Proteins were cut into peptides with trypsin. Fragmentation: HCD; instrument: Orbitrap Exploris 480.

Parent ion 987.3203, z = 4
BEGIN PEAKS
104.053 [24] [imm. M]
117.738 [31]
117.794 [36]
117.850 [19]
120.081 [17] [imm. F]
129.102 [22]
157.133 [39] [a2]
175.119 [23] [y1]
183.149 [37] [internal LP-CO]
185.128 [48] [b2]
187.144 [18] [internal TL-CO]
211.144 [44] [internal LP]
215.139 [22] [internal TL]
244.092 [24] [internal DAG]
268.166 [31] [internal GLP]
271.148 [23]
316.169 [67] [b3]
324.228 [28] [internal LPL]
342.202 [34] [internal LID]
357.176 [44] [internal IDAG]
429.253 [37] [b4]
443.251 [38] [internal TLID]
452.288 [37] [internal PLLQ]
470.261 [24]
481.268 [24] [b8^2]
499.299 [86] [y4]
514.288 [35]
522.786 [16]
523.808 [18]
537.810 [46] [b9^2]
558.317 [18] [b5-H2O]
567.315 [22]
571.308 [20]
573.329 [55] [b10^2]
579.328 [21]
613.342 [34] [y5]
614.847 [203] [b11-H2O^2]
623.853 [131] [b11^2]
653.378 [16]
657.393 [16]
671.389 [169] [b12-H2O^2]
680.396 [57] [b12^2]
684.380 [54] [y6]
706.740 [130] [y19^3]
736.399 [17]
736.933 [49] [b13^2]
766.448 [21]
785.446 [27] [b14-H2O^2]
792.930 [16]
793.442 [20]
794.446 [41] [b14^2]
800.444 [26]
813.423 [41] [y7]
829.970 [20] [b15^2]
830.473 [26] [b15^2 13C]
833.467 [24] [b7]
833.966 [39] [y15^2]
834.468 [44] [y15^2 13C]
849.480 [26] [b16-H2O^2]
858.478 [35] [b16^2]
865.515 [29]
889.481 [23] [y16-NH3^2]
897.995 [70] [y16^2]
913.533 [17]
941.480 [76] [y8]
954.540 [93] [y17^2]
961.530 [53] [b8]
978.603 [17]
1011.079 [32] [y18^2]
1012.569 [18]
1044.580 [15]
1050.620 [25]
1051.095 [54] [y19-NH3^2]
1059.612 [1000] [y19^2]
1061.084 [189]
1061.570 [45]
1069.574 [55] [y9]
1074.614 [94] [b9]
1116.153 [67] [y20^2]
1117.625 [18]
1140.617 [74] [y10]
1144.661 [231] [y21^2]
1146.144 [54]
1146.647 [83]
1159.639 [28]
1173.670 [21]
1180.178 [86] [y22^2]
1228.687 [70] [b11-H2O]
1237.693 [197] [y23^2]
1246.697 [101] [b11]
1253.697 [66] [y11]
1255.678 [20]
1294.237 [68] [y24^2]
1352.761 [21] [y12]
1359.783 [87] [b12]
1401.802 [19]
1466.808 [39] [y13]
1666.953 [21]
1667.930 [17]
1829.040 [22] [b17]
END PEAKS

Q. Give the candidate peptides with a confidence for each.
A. ALMIFTRQLATLIDAGLPLLQSLNVLAKQEANPNLR (secure, 99%)